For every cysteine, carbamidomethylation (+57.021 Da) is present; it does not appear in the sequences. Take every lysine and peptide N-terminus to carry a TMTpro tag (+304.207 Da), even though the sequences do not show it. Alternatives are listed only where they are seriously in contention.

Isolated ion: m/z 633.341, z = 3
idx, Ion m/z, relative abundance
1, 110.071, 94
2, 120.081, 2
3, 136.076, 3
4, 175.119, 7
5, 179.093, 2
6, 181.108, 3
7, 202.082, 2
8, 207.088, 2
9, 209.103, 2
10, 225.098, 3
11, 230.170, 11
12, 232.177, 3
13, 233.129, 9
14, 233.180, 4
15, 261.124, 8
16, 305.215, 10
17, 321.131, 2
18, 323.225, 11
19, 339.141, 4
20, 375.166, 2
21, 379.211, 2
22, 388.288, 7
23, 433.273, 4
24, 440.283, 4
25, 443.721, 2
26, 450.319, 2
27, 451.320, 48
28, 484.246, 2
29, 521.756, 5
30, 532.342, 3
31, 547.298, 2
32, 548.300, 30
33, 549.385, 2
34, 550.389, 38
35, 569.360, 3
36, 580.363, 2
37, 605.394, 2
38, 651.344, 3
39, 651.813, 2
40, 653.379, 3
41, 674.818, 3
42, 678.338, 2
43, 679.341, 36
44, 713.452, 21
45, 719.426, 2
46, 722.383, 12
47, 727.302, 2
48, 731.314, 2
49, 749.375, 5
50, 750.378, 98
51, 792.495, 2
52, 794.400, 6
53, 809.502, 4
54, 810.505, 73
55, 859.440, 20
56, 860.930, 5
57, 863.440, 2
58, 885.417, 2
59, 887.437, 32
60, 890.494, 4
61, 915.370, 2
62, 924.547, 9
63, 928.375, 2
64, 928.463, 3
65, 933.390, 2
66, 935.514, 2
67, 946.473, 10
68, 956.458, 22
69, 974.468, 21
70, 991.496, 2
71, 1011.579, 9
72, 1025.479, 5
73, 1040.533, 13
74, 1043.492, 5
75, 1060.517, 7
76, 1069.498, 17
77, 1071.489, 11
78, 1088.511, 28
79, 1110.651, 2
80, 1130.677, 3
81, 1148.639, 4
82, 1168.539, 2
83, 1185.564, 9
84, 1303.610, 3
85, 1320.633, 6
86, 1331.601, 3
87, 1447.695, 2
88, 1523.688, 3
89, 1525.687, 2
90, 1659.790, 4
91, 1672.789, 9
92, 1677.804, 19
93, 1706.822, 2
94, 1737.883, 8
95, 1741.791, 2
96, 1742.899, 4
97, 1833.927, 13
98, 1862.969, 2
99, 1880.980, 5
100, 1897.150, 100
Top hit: QDMAHSNPYVK
Probability: 99%
Share of listed intensity explained: 66%
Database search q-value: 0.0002
Organism: Rattus norvegicus
Residues the ladder does not order: none
Labelled peaks: y_1 at 451.320 | y_2 at 550.389 | y_3 at 713.452 | y_4 at 810.505 | y_5 at 924.547 | y_6 at 1011.579 | y_7 at 1148.639 | b_1 at 433.273 | b_2 at 548.300 | b_3 at 679.341 | b_4 at 750.378 | b_5 at 887.437 | b_6 at 974.468 | b_7 at 1088.511 | b_8 at 1185.564 | b_9++ at 674.818 | b_10 at 1447.695 | y_4-H2O at 792.495 | b_6-H2O at 956.458 | b_7-NH3 at 1071.489 | b_8-NH3 at 1168.539 | b_9-NH3 at 1331.601 | a_3 at 651.344 | a_4 at 722.383 | a_5 at 859.440 | a_6 at 946.473 | a_7 at 1060.517 | internal-AH-CO at 181.108 | internal-SN at 202.082 | internal-HS-H2O at 207.088 | internal-AH at 209.103 | internal-HS at 225.098 | internal-PY-CO at 233.129 | internal-PY at 261.124 | internal-HSN-H2O at 321.131 | internal-HSN at 339.141 | internal-NPY at 375.166 | immonium H at 110.071 | immonium Y at 136.076 | tag ion at 305.215

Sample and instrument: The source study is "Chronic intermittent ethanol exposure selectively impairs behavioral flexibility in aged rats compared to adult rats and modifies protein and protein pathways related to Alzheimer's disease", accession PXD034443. The sample derives from Rattus norvegicus. Sample conditions: material: hippocampus; time: young adult (8 weeks old at start); tmt mix: ethanol gavage and water gavage rats; fraction: 2. Digestion of the proteins employed trypsin. Acquisition instrument: Q Exactive HF.